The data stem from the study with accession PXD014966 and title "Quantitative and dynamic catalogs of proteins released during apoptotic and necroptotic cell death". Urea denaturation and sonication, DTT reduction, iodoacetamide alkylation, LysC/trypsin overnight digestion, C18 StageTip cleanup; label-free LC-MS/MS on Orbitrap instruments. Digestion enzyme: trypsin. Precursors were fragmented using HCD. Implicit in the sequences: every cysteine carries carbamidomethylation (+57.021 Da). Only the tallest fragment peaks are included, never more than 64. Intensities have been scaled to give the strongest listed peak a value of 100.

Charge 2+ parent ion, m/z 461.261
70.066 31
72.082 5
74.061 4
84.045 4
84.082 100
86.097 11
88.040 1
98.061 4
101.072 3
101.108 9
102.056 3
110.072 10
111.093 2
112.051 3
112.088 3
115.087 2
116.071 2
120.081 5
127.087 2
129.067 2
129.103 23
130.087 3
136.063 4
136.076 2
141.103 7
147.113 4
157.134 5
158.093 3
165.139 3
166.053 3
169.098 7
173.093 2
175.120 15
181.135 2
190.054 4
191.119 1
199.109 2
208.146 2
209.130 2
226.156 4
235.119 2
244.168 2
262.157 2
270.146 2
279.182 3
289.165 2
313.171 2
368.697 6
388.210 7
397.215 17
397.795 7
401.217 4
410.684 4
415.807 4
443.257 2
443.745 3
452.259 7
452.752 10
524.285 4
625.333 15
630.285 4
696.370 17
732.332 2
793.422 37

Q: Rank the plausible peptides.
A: KPATSYVR
Confidence: 99%

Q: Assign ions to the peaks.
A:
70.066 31 imm. P
72.082 5 imm. V
74.061 4 imm. T
84.045 4 unassigned
84.082 100 imm. K-NH3
86.097 11 unassigned
88.040 1 unassigned
98.061 4 unassigned
101.072 3 unassigned
101.108 9 a1
102.056 3 unassigned
110.072 10 unassigned
111.093 2 unassigned
112.051 3 unassigned
112.088 3 imm. R-NH3
115.087 2 unassigned
116.071 2 unassigned
120.081 5 unassigned
127.087 2 unassigned
129.067 2 unassigned
129.103 23 unassigned
130.087 3 unassigned
136.063 4 unassigned
136.076 2 imm. Y
141.103 7 int(PA-CO)
147.113 4 unassigned
157.134 5 unassigned
158.093 3 y1-NH3
165.139 3 unassigned
166.053 3 unassigned
169.098 7 int(PA)
173.093 2 int(AT)
175.120 15 y1
181.135 2 unassigned
190.054 4 unassigned
191.119 1 unassigned
199.109 2 unassigned
208.146 2 b2-H2O
209.130 2 b2-NH3
226.156 4 b2
235.119 2 unassigned
244.168 2 unassigned
262.157 2 unassigned
270.146 2 int(PAT)
279.182 3 b3-H2O
289.165 2 unassigned
313.171 2 y5^2
368.697 6 unassigned
388.210 7 y7-H2O^2
397.215 17 y7^2
397.795 7 unassigned
401.217 4 unassigned
410.684 4 unassigned
415.807 4 unassigned
443.257 2 unassigned
443.745 3 unassigned
452.259 7 parent-H2O^2
452.752 10 parent-NH3^2
524.285 4 y4
625.333 15 y5
630.285 4 unassigned
696.370 17 y6
732.332 2 unassigned
793.422 37 y7

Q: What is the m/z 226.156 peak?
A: m/z 226.156 is b2: the first 2 residues (KP), charge 1+.

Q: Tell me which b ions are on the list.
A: b2.

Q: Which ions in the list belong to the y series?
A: y1, y4, y5, y6 and y7.

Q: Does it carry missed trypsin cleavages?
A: No.